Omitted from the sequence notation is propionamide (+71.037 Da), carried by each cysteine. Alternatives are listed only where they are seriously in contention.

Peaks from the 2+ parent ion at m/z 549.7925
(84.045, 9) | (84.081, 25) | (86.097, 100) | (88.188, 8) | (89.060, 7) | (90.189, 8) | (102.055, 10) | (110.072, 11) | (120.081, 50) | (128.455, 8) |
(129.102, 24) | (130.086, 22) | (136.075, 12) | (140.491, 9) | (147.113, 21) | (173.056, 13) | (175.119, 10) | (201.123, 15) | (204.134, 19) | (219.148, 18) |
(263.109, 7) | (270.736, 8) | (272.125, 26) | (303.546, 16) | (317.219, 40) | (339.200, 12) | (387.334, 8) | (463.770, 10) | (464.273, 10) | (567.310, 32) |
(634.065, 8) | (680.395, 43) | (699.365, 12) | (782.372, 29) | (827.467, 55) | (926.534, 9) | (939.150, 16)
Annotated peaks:
84.08,imm(K-NH3)
86.10,imm(L/I)
120.08,imm(F)
129.10,y(1)-H2O
130.09,y(1)-NH3
147.11,y(1)
173.06,b(2)
204.13,y(2)
272.13,b(3)
317.22,y(3)
463.77,y(8)²⁺
464.27,y(8)²⁺+i
567.31,y(5)
680.40,y(6)
782.37,b(7)
827.47,y(7)
926.53,y(8)
Possible sequences:
1. GDVFLLDLGK plus a sodium ion in place of a proton (+21.982 Da), site not determined (highly likely)
Precursor neutral mass: 1097.570 Da

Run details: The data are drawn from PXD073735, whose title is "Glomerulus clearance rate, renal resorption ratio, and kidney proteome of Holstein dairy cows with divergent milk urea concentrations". Organism of origin: Bos taurus. Enzyme: trypsin. MS instrument: Q Exactive HF.